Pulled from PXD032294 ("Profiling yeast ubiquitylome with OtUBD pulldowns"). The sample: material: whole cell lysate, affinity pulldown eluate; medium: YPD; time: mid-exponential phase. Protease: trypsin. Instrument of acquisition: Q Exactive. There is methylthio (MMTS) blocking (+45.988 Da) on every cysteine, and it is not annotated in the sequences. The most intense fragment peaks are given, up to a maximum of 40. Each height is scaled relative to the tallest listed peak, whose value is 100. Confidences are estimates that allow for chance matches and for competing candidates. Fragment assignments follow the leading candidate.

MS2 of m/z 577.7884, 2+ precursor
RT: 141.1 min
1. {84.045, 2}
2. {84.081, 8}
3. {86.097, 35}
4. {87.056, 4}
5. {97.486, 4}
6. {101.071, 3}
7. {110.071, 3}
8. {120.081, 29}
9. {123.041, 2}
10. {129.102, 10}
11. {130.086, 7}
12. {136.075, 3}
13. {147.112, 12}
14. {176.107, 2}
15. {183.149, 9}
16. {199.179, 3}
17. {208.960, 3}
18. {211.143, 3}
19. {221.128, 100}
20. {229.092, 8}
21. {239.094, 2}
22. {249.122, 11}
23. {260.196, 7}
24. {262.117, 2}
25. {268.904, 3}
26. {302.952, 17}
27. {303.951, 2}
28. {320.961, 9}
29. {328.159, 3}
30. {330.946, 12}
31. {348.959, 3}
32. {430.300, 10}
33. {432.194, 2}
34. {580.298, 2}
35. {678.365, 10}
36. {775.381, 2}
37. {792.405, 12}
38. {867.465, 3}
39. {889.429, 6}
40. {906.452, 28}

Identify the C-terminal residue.
K (lysine).

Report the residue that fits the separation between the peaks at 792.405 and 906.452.
The spacing comes out at 114.047. That corresponds to asparagine (N), residue mass 114.043.

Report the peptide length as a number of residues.
10 residues.

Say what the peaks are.
mz,ion
221.128,a2
86.097,imm. L/I
120.081,imm. F
906.452,y8
792.405,y7
147.112,y1
249.122,b2
129.102,y1-H2O
678.365,y6
430.300,y4
229.092,int(NN)
84.081,imm. K-NH3
260.196,y2
130.086,y1-NH3
889.429,y8-NH3
87.056,imm. N
328.159,int(NNV)
775.381,y7-NH3
262.117,int(FN)

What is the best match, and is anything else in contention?
TFNNVCGLLK
How sure: 0.99